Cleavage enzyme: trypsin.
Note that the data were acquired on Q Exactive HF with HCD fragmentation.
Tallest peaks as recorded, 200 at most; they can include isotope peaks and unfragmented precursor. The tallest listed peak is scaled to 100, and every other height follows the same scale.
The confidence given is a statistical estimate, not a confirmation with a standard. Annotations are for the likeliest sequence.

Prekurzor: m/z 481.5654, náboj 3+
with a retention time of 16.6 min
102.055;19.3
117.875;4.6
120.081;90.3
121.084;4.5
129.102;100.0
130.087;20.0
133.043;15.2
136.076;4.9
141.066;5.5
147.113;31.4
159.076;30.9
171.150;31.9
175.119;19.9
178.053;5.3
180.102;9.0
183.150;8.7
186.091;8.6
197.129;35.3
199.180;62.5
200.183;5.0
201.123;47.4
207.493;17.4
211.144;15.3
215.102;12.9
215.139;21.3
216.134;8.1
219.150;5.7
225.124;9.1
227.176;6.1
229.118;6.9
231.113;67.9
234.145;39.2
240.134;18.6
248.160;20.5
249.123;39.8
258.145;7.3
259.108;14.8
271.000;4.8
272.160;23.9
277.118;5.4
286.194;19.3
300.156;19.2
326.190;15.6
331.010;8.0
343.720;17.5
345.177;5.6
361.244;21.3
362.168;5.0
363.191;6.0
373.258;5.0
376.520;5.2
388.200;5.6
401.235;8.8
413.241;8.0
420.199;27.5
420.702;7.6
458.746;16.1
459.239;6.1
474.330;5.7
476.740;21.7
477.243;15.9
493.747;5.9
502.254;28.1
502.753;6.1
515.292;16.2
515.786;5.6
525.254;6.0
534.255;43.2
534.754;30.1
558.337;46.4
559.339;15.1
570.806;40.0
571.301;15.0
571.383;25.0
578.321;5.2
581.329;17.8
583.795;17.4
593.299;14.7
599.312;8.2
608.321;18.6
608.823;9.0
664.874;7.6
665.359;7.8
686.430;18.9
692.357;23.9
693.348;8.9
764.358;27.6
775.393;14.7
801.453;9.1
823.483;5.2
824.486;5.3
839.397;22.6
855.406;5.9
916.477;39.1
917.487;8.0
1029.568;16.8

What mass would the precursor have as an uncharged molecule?
The value is 1441.674 Da, the product of (m/z − 1.00728) and 3.

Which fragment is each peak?
a(1) = 102.055, imm(F) = 120.081, imm(F) 13C = 121.084, y(1)-H2O = 129.102, y(1)-NH3 = 130.087, y(1) = 147.113, y(2)-H2O = 216.134, y(2) = 234.145, a(2) = 249.123, b(2)-H2O = 259.108, b(2) = 277.118, y(3)-H2O = 345.177, int. FVD = 362.168, y(3) = 363.191, y(7)-CH4SO++ = 388.200, y(7)++ = 420.199, y(7)++ 13C = 420.702, y(8)++ = 476.740, y(8)++ 13C = 477.243, y(9)-CH4SO++ = 502.254, y(9)-CH4SO++ 13C = 502.753, y(9)-H2O++ = 525.254, y(9)++ = 534.255, y(9)++ 13C = 534.754, y(5) = 578.321, y(10)++ = 583.795, y(6) = 692.357, y(7)-CH4SO = 775.393, y(7) = 839.397

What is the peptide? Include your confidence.
EFVDLM(ox)NSKESK, 99%

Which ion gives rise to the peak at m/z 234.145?
The peak at m/z 234.145 is assigned to y(2), which represents the last 2 residues (SK), charge 1+.

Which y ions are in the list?
y1, y2, y3, y5, y6, y7, y8, y9 and y10.